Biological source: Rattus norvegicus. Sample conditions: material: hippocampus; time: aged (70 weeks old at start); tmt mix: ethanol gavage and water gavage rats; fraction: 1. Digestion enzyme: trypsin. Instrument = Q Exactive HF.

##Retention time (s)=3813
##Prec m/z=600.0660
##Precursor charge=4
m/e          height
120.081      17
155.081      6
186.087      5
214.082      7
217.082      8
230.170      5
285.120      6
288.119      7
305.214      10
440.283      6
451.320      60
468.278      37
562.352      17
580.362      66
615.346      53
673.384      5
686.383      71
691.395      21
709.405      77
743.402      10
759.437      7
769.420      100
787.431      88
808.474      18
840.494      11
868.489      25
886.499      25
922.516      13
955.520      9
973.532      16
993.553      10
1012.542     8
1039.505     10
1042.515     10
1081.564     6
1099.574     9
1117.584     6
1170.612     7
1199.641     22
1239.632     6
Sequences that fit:
1) (+304.21)-YFATVSGSASEANVEEK(+304.21) - 0.99
Modifications: a TMTpro tag on the N-terminus and a TMTpro tag on K17 | Calculated monoisotopic mass: 2396.2357 Da | Precursor mass error: -0.3 ppm | Share of listed intensity explained: 88% | Bonds covered: 13 of 16 | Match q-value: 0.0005 | Neutral mass: 2396.235 Da | Residues whose order the peaks leave open: G7-S8, A9-E11
Identified fragments: [(120.08, "imm F"), (186.09, "int(AN)"), (217.08, "int(SE)"), (288.12, "int(ASE)"), (305.21, "cleaved tag"), (440.28, "a1"), (451.32, "y1"), (468.28, "b1"), (562.35, "y2-18"), (580.36, "y2"), (615.35, "b2"), (686.38, "b3"), (691.40, "y3-18"), (709.41, "y3"), (759.44, "a4"), (769.42, "b4-18"), (787.43, "b4"), (808.47, "y4"), (868.49, "b5-18"), (886.50, "b5"), (922.52, "y5"), (955.52, "b6-18"), (973.53, "b6"), (993.55, "y6"), (1012.54, "b7-18"), (1099.57, "b8-18"), (1117.58, "b8"), (1170.61, "b9-18")]